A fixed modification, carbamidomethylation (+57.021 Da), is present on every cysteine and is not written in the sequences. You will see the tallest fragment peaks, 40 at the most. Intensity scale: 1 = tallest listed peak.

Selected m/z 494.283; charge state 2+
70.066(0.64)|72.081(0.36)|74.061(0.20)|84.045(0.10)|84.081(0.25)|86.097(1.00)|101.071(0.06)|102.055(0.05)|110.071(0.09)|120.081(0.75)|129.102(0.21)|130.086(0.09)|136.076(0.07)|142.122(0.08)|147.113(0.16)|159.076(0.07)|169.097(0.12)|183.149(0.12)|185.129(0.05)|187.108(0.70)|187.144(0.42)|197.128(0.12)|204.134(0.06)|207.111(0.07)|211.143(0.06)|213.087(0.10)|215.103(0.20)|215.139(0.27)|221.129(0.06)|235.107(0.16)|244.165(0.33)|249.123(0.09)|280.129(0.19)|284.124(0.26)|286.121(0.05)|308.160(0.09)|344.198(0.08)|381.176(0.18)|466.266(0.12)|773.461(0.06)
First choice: DVLATMIPK (prob. 0.90)
PTMs: none; Formula: C44H78N10O13S; Explained intensity: 54%; Bonds covered: 3 of 8; Residues the ladder does not order: D1-V2, L3-I7
Ions assigned:
70.066(0.64) = Imm-P|72.081(0.36) = Imm-V|74.061(0.20) = Imm-T|84.045(0.10) = ?|84.081(0.25) = Imm-K-NH3|86.097(1.00) = Imm-L/I|101.071(0.06) = ?|102.055(0.05) = ?|110.071(0.09) = ?|120.081(0.75) = ?|129.102(0.21) = y(1)-H2O|130.086(0.09) = y(1)-NH3|136.076(0.07) = ?|142.122(0.08) = ?|147.113(0.16) = y(1)|159.076(0.07) = ?|169.097(0.12) = ?|183.149(0.12) = internal-IP-CO|185.129(0.05) = internal-LA|187.108(0.70) = a(2)|187.144(0.42) = ?|197.128(0.12) = ?|204.134(0.06) = ?|207.111(0.07) = ?|211.143(0.06) = internal-IP|213.087(0.10) = ?|215.103(0.20) = b(2)|215.139(0.27) = ?|221.129(0.06) = ?|235.107(0.16) = ?|244.165(0.33) = y(2)|249.123(0.09) = ?|280.129(0.19) = ?|284.124(0.26) = ?|286.121(0.05) = ?|308.160(0.09) = ?|344.198(0.08) = ?|381.176(0.18) = ?|466.266(0.12) = ?|773.461(0.06) = y(7)

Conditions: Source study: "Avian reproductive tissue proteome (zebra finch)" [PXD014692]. Organism: Taeniopygia guttata. Conditions of this sample: run type: fraction series; extract: RIPA buffer protein extract, SDS-PAGE in-gel tryptic digest. Protein cleavage by trypsin. Instrument: Q Exactive; fragmentation: HCD.